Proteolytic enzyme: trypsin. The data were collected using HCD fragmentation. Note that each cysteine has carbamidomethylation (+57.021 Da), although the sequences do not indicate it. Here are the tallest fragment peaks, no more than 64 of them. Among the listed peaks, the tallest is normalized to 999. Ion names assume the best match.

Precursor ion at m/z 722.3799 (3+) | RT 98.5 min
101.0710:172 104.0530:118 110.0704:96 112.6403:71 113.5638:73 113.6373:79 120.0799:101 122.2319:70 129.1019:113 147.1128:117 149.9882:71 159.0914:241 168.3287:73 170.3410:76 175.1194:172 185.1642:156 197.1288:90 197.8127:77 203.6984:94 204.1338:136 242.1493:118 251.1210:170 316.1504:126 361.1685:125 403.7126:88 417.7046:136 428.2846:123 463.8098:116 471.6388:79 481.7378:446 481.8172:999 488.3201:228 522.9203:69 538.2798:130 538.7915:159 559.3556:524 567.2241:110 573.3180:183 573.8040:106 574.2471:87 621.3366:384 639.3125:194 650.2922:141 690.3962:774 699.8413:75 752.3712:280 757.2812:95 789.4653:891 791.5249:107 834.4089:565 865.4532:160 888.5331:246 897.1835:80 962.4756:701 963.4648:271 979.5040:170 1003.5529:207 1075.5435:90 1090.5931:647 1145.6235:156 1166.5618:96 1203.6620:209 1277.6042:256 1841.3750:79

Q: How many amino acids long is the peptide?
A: It contains 19 residues.

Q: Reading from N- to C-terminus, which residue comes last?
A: It is arginine (R).

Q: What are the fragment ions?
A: y1 at 175.12, y4 at 488.32, y5 at 559.36, y6 at 690.40, y7 at 789.47, y8 at 888.53, y9 at 1003.55, y10 at 1090.59, y11 at 1203.66, b5 at 650.29, b6++ at 361.17, b7 at 834.41, b7++ at 417.70, b8 at 962.48, b8++ at 481.74, b9 at 1075.54, b9++ at 538.28, b11 at 1277.60, b11++ at 639.31, a2 at 242.15, int ISD at 316.15, imm. Q at 101.07, imm. M at 104.05, imm. H at 110.07

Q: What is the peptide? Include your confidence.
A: [Acetyl]-VQHQDALQISDVVMASLLR
ID confidence: 99%
Not ruled out: none found

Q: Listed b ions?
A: b5, b6, b7, b8, b9 and b11.

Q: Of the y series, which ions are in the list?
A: y1, y4, y5, y6, y7, y8, y9, y10 and y11.

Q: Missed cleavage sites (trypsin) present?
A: None were missed.

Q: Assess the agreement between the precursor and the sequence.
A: Theoretical m/z 722.3843; mass error -6.1 ppm.